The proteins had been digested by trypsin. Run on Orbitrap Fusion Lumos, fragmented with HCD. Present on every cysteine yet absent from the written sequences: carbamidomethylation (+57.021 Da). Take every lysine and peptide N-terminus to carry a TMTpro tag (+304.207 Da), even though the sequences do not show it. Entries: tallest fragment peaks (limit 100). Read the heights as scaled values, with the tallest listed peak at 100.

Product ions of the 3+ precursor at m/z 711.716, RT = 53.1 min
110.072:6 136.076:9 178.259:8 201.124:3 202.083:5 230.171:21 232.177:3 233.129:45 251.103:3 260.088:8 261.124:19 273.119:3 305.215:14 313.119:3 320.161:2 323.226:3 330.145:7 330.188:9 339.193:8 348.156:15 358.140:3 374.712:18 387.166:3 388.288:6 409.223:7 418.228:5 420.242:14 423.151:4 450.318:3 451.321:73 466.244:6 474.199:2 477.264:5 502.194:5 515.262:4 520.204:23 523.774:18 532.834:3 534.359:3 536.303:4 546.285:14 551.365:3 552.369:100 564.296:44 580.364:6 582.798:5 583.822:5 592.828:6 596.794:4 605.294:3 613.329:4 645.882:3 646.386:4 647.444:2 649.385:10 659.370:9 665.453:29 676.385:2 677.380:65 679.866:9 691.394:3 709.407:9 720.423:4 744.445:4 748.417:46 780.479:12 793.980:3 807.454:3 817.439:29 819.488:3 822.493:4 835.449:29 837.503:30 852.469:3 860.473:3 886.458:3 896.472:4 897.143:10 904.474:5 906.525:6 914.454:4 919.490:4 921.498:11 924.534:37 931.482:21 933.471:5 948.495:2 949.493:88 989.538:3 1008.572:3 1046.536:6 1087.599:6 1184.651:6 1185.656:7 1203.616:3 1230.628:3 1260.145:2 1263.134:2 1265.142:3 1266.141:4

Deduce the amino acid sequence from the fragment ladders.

Precursor m/z 711.716 at 3+ works out to 2132.126 Da neutral mass.

Take water plus a proton (19.018) as the start and read the y series from the C-terminus:
y1 451.321: +432.303 = K(+304.21)
y2 552.369: +101.048 = T
y3 665.453: +113.084 = L/I
y4 780.479: +115.026 = D
y5 837.503: +57.024 = G
y6 924.534: +87.031 = S
y7 1087.599: +163.065 = Y
y8 1184.651: +97.052 = P
Taking the last y ion from MH+ leaves 948.48 = an unresolved gap

b-ion ladder, read starting at the N-terminus, from a single proton (1.007):
b1 420.242: +419.235 = D with the terminal +304.21
b2 477.264: +57.022 = G
b3 564.296: +87.032 = S
b4 677.380: +113.084 = L/I
b5 748.417: +71.037 = A
b6 835.449: +87.032 = S
b7 949.493: +114.044 = N
b8 1046.536: +97.043 = P

Match = DGSLASNPYSGDLTK, mass (calc.) = 2132.125 Da. Telling L from I takes more than these masses.

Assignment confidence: very strong, 99%
Assigned peaks:
- Imm-Y, 136.08
- internal-SL, 201.12
- internal-SN, 202.08
- internal-PY-CO, 233.13
- internal-YS, 251.10
- internal-SGD, 260.09
- internal-PY, 261.12
- internal-ASN, 273.12
- whole tag, 305.22
- internal-PYS-H2O, 330.15
- internal-PYS, 348.16
- b1, 420.24
- internal-YSGD, 423.15
- y1, 451.32
- b2, 477.26
- internal-PYSGD, 520.20
- y2-H2O, 534.36
- a3, 536.30
- b3-H2O, 546.29
- y2, 552.37
- b3, 564.30
- y8-H2O 2+, 583.82
- y8 2+, 592.83
- y3-H2O, 647.44
- a4, 649.39
- b4-H2O, 659.37
- y3, 665.45
- b4, 677.38
- a5, 720.42
- b5, 748.42
- y4, 780.48
- a6, 807.45
- b6-H2O, 817.44
- y5-H2O, 819.49
- b6, 835.45
- y5, 837.50
- y6-H2O, 906.53
- a7, 921.50
- y6, 924.53
- b7-H2O, 931.48
- b7, 949.49
- b8, 1046.54
- y7, 1087.60
- y8, 1184.65
- y8 M+1, 1185.66
Probably mixed in: FHRDADETKEWIEEK (4+, m/z 712.14): y2 580.36, y3 709.41, y4 822.49, b4 860.47, y5 1008.57